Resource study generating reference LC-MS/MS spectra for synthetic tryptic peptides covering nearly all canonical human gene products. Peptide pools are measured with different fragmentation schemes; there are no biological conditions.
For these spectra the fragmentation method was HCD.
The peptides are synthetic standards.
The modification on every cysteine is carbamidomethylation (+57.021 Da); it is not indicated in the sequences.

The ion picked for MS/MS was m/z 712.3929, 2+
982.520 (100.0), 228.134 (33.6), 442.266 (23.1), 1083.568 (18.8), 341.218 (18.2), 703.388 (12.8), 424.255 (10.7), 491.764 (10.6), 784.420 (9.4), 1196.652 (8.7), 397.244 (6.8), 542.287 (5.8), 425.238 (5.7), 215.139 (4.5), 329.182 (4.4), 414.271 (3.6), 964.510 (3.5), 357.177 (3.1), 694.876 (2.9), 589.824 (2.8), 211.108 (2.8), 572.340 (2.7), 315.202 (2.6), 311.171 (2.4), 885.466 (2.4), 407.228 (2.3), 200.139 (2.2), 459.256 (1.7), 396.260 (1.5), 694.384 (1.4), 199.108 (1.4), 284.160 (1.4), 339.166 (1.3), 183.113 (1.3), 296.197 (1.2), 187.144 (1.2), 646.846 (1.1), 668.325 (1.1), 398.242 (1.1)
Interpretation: LNLTPTPDLGSPAK
Chance of being right: 99%
Mods: none | Molecular formula: C63H106N16O21 | Theoretical neutral mass: 1422.7718 Da | Mass error: -0.4 ppm | Intensity explained: 92% | Bond coverage: 8 of 13 | Precursor neutral mass: 1422.771 Da
Ions assigned: 315.202 y3; 459.256 y5; 572.340 y6; 784.420 y8; 885.466 y9; 982.520 y10; 491.764 y10++; 1083.568 y11; 542.287 y11++; 1196.652 y12; 228.134 b2; 341.218 b3; 442.266 b4; 964.510 y10-H2O; 589.824 y12-H2O++; 646.846 y13-H2O++; 211.108 b2-NH3; 424.255 b4-H2O; 425.238 b4-NH3; 200.139 a2; 414.271 a4; 703.388 precursor-H2O++; 187.144 internal LT-CO; 199.108 internal TP; 215.139 internal LT; 311.171 internal NLT-H2O; 329.182 internal NLT